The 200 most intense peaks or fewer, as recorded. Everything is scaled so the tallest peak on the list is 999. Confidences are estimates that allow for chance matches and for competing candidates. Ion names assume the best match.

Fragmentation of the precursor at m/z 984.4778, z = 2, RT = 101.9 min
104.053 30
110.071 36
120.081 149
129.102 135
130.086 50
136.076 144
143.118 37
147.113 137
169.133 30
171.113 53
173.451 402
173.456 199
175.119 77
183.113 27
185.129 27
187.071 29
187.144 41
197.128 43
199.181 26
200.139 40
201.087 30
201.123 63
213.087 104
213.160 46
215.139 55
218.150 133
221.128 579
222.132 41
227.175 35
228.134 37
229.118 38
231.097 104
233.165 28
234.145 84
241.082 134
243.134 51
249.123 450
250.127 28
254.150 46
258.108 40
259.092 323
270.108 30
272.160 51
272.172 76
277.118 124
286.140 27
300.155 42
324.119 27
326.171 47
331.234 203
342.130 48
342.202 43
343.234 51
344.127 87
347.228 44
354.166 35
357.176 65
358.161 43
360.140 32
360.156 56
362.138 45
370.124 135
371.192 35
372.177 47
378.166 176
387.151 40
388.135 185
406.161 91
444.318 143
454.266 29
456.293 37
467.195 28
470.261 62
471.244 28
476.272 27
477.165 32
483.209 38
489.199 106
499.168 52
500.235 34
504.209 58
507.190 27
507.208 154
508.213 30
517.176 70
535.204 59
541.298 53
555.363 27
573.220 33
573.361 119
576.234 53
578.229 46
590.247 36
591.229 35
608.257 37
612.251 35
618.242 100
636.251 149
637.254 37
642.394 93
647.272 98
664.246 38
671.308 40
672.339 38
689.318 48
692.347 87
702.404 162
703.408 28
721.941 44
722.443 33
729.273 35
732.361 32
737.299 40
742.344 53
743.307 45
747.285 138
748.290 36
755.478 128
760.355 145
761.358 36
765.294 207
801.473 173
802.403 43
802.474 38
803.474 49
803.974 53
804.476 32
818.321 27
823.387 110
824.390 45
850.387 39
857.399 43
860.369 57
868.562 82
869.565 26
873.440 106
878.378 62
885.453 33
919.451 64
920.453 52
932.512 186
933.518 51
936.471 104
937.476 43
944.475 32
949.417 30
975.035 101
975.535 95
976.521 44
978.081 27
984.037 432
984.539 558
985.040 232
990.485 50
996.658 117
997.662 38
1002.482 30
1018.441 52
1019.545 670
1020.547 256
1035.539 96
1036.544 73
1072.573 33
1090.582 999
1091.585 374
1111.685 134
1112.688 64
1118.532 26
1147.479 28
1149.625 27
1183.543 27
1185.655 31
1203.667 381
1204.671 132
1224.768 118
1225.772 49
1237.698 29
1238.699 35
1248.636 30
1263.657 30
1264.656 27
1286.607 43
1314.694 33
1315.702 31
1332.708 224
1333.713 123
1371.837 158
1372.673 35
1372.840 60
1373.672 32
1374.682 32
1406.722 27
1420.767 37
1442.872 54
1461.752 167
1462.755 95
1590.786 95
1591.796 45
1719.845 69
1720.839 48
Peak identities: M immonium = 104.053, F immonium = 120.081, y1-H2O = 129.102, y1-NH3 = 130.086, y1 = 147.113, internal IA = 185.129, internal IL-CO = 199.181, y2-H2O = 200.139, y2-NH3 = 201.123, internal EI-CO = 215.139, y2 = 218.150, a2 = 221.128, a2 M+1 = 222.132, internal IL = 227.175, internal VE = 229.118, internal EE-H2O = 241.082, internal EI = 243.134, b2 = 249.123, b2 M+1 = 250.127, internal IAS-H2O = 254.150, internal EE = 259.092, internal IAS = 272.160, internal FE = 277.118, y3 = 331.234, internal EEI-H2O = 354.166, internal VEE = 358.161, b3-H2O = 360.156, internal EEE-H2O = 370.124, internal EEI = 372.177, b3 = 378.166, internal EEE = 388.135, internal FEE = 406.161, y4 = 444.318, internal VEEI = 471.244, b4-H2O = 489.199, b4 = 507.208, b4 M+1 = 508.213, internal EEEE = 517.176, internal FEEE = 535.204, y5 = 573.361, a5 = 608.257, b5-H2O = 618.242, b5 = 636.251, b5 M+1 = 637.254, y6 = 702.404, y6 M+1 = 703.408, a6 = 737.299, b6-H2O = 747.285, b6-H2O M+1 = 748.290, b6 = 765.294, y7 = 801.473, y7 M+1 = 802.474, a7 = 850.387, b7-H2O = 860.369, b7 = 878.378, y8 = 932.512, y8 M+1 = 933.518, b8 = 949.417, b9-H2O = 1018.441, y9 = 1019.545, y9 M+1 = 1020.547, y10-H2O = 1072.573, y10 = 1090.582, y10 M+1 = 1091.585, y11-H2O = 1185.655, y11 = 1203.667, y11 M+1 = 1204.671, y12-H2O = 1314.694, y12-H2O M+1 = 1315.702, y12 = 1332.708, y12 M+1 = 1333.713, y13 = 1461.752, y13 M+1 = 1462.755, y14 = 1590.786, y14 M+1 = 1591.796, y15 = 1719.845, y15 M+1 = 1720.839
Interpretation: TFEEEEIASMVEEILAK
How sure: high
Chemical formula: C86H138N18O32S
Calculated mass: 1966.9445 Da
Precursor error: -1.8 ppm
Bond coverage: 15 of 16
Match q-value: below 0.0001
Organism: Sulfurospirillum multivorans
Neutral mass: 1966.941 Da
Order not shown by the fragments: T1-F2
Looks chimeric with: ETMYAFLDKLISVALPR (2+), giving y1 = 175.119, b2 = 231.097, y2 = 272.172, b3 = 362.138, y4 = 456.293, y5 = 555.363, y6 = 642.394, b6 = 743.307, y7 = 755.478, y8 = 868.562, y9 = 996.658, y10 = 1111.685, y11 = 1224.768, y12 = 1371.837, y13 = 1442.872

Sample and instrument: Species in the dataset: Sulfurospirillum multivorans and Sulfurospirillum cavolei NBRC 109482. Cells lysed by bead mill; crude extract run briefly into SDS gel, band excised, reduced, alkylated, trypsin digested, ZipTip desalted; nano-LC C18 90 min gradient, Orbitrap Fusion DDA with HCD. Experimental condition: material: cells; extract: crude extract, short SDS gel cleanup. Digestion: trypsin. Instrument: Orbitrap Fusion; fragmentation: HCD.